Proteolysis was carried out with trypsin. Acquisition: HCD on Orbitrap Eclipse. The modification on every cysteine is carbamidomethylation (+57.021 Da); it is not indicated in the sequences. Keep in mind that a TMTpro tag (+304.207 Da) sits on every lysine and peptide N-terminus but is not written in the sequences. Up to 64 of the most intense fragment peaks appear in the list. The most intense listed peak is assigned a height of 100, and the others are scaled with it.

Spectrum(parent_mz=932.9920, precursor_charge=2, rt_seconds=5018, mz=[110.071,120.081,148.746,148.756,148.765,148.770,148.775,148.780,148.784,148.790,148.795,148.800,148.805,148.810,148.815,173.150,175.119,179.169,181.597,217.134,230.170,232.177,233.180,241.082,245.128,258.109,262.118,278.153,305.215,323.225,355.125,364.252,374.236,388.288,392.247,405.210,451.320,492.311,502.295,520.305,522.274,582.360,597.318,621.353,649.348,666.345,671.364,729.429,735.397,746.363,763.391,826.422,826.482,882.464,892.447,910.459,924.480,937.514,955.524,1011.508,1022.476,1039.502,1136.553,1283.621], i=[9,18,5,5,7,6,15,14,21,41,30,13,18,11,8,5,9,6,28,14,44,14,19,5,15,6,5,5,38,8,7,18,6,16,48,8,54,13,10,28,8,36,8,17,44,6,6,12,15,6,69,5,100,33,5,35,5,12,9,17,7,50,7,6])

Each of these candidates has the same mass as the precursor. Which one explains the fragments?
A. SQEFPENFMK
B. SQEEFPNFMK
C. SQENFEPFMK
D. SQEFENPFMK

C = SQENFEPFMK.

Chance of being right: 99%
Fragment assignments:
mz,ion
120.081,immonium F
217.134,int(PF-CO)
245.128,int(PF)
258.109,int(QE)
262.118,int(NF)
305.215,whole tag
364.252,a1
392.247,b1
451.320,y1
492.311,a2
502.295,b2-H2O
520.305,b2
582.360,y2
621.353,a3
649.348,b3
729.429,y3
735.397,a4
746.363,b4-NH3
763.391,b4
826.482,y4
882.464,a5
892.447,b5-H2O
910.459,b5
924.480,p-NH3(2+)
937.514,y5-H2O
955.524,y5
1011.508,a6
1022.476,b6-NH3
1039.502,b6
1136.553,b7
1283.621,b8